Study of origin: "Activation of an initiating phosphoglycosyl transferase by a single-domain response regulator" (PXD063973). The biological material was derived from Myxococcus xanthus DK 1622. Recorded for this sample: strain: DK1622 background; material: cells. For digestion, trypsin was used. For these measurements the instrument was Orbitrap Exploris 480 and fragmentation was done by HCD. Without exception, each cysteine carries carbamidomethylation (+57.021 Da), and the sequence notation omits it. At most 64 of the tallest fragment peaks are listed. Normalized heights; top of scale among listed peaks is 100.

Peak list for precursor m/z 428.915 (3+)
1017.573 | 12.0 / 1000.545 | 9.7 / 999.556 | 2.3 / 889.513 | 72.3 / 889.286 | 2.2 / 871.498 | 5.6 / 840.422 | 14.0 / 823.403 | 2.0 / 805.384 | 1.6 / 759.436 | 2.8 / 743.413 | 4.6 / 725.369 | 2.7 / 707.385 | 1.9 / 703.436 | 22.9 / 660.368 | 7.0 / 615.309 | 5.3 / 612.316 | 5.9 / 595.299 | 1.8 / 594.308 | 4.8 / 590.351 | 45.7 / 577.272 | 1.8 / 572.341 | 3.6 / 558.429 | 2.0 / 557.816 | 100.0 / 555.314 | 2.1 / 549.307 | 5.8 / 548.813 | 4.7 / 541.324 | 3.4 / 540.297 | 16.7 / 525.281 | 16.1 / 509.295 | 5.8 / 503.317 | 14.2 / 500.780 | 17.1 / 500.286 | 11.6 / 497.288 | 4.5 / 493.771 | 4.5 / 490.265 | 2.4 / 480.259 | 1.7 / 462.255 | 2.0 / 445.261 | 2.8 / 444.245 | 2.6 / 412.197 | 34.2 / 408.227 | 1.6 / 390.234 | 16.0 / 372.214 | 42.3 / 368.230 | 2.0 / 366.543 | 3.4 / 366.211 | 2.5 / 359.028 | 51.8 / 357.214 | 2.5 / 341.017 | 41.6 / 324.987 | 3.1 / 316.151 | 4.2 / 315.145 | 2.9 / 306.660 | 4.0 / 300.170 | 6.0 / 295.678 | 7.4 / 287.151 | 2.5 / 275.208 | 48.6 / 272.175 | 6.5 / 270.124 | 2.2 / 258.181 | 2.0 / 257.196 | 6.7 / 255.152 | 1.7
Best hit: GIPQWISLDKK (confidence 0.99)
Formula: C60H97N15O16 | Calculated mass: 1283.7238 Da | Cleavages seen: 8 of 10 | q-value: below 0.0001 | Taxon: Myxococcus xanthus | Measured neutral mass: 1283.723 Da
Labelled peaks:
257.196 → y2-H2O
258.181 → y2-NH3
272.175 → internal WI-CO
275.208 → y2
287.151 → internal QW-CO
295.678 → y5^2+
300.170 → internal WI
315.145 → internal QW
316.151 → internal SLD
357.214 → internal LDK
372.214 → y9^3+
390.234 → y3
412.197 → internal PQW
444.245 → internal SLDK
445.261 → y7^2+
500.286 → y8-H2O^2+
500.780 → y8-NH3^2+
503.317 → y4
509.295 → y8^2+
525.281 → internal IPQW
548.813 → y9-H2O^2+
549.307 → y9-NH3^2+
557.816 → y9^2+
572.341 → y5-H2O
590.351 → y5
612.316 → internal PQWIS
703.436 → y6
871.498 → y7-H2O
889.513 → y7
999.556 → y8-H2O
1000.545 → y8-NH3
1017.573 → y8